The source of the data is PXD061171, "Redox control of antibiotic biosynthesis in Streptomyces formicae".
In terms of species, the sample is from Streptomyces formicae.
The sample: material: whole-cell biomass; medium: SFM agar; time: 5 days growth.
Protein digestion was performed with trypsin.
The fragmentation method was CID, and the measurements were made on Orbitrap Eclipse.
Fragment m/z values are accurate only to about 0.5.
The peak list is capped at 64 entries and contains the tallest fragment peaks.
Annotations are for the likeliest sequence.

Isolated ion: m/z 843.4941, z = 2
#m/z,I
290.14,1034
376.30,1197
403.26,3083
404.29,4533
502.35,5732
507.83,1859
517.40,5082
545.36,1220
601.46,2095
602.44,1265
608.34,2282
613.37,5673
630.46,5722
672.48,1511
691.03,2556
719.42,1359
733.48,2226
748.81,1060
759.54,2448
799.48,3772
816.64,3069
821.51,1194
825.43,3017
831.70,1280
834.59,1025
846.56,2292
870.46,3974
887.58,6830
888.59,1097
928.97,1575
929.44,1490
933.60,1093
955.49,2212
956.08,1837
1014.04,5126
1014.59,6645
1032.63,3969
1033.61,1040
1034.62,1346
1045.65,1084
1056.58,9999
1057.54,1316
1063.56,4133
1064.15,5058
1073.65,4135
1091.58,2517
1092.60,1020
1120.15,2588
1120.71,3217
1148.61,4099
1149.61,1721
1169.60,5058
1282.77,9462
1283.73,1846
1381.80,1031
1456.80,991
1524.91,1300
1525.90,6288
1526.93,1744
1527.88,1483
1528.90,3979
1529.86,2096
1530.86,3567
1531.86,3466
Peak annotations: a1 (376.30) | b1 (404.29) | b2 (517.40) | y7 (613.37) | b3 (630.46) | y8 (799.48) | b4 (816.64) | parent-H2O²⁺ (834.59) | y9 (870.46) | b5 (887.58) | b5 isotope (888.59) | a6 (1045.65) | y10 (1056.58) | y10 isotope (1057.54) | b6 (1073.65) | y11 (1169.60) | y12 (1282.77) | y12 isotope (1283.73)
Best hit: (+304.21)-VLIWAWPGGGGIR (confidence 99%)
Mods: a TMTpro tag on the N-terminus | Precursor mass error: -0.1 ppm | Backbone bonds with an ion: 6 of 12 | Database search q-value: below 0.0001 | Organism: Streptomyces formicae | Precursor neutral mass: 1684.974 Da